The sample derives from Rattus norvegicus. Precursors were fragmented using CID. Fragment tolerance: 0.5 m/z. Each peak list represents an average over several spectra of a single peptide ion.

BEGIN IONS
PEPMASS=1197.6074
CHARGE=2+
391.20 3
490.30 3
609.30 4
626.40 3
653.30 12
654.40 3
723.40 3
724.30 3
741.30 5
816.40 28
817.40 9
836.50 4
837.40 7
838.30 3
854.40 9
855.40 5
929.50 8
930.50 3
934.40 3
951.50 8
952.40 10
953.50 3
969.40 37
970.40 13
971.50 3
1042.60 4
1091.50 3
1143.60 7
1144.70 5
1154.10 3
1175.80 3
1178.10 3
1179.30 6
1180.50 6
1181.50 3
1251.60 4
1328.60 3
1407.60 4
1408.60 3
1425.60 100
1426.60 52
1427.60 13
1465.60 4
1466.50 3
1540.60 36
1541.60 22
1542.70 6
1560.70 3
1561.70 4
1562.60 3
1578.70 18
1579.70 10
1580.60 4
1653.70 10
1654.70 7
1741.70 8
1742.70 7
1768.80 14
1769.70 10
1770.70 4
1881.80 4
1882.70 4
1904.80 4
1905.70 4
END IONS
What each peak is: 391.20 is y3; 490.30 is y4; 653.30 is y5; 816.40 is y6; 929.50 is y7; 1042.60 is y8; 1143.60 is y9; 1328.60 is y11; 1425.60 is y12; 1540.60 is y13; 1653.70 is y14; 1768.80 is y15; 1881.80 is y16; 626.40 is b6; 741.30 is b7; 854.40 is b8; 969.40 is b9; 1251.60 is b12; 1465.60 is b14; 1578.70 is b15; 1741.70 is b16; 1904.80 is b17; 1407.60 is y12-H2O; 609.30 is b6-NH3; 723.40 is b7-H2O; 724.30 is b7-NH3; 836.50 is b8-H2O; 837.40 is b8-NH3; 951.50 is b9-H2O; 952.40 is b9-NH3; 1560.70 is b15-H2O; 1561.70 is b15-NH3; 654.40 is y5 iso1; 817.40 is y6 iso1; 838.30 is b8-NH3 iso1; 855.40 is b8 iso1; 930.50 is y7 iso1; 953.50 is b9-NH3 iso1; 970.40 is b9 iso1; 1144.70 is y9 iso1; 1426.60 is y12 iso1; 1466.50 is b14 iso1; 1541.60 is y13 iso1; 1562.60 is b15-NH3 iso1; 1579.70 is b15 iso1; 1654.70 is y14 iso1; 1742.70 is b16 iso1; 1769.70 is y15 iso1; 1882.70 is y16 iso1; 1905.70 is b17 iso1
Best hit: VNGELLDLDPGQTLIYYVDEK
Estimated probability: 0.99
Not ruled out: none
Mods: none
From protein: Epithelial cell adhesion molecule (Epcam, O55159)